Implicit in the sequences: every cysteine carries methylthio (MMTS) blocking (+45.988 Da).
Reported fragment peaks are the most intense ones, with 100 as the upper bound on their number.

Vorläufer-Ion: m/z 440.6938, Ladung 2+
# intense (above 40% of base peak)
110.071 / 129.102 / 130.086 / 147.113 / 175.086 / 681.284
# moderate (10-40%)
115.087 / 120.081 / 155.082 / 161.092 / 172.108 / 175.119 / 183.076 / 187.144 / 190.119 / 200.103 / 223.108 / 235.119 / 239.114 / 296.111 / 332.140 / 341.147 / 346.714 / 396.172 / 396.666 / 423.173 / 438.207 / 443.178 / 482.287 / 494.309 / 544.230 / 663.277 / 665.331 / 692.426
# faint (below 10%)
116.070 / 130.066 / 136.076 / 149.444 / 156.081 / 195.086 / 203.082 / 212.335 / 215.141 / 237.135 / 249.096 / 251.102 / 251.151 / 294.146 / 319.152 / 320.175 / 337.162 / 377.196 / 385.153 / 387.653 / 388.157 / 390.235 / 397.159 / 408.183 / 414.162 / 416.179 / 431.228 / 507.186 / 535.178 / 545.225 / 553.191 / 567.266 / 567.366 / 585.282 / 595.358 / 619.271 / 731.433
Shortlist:
  AQHTFCK (prob. 99%)
PTMs: only the fixed ones
Precursor mass error: -0.1 ppm
Bonds covered: 5 of 6
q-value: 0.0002
Precursor neutral mass: 879.373 Da
Order not shown by the fragments: A1-Q2
Interpreted peaks: 110.071 is immonium H, 120.081 is immonium F, 129.102 is y1-H2O, 130.086 is y1-NH3, 147.113 is y1, 172.108 is a2, 183.076 is b2-NH3, 200.103 is b2, 239.114 is int. HT, 296.111 is y2, 319.152 is b3-H2O, 332.140 is y5-H2O++, 337.162 is b3, 341.147 is y5++, 396.172 is y6-H2O++, 396.666 is y6-NH3++, 438.207 is b4, 443.178 is y3, 535.178 is int. HTFC, 544.230 is y4, 567.266 is b5-H2O, 585.282 is b5, 663.277 is y5-H2O, 681.284 is y5

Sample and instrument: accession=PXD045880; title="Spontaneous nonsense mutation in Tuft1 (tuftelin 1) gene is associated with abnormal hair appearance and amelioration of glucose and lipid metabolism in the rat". Origin (species): Rattus norvegicus. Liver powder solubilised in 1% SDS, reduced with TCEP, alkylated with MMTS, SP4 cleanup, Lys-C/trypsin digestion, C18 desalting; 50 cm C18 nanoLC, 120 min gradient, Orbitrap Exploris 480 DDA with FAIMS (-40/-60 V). The proteins had been digested by trypsin. For these measurements the instrument was Orbitrap Exploris 480 and fragmentation was done by HCD.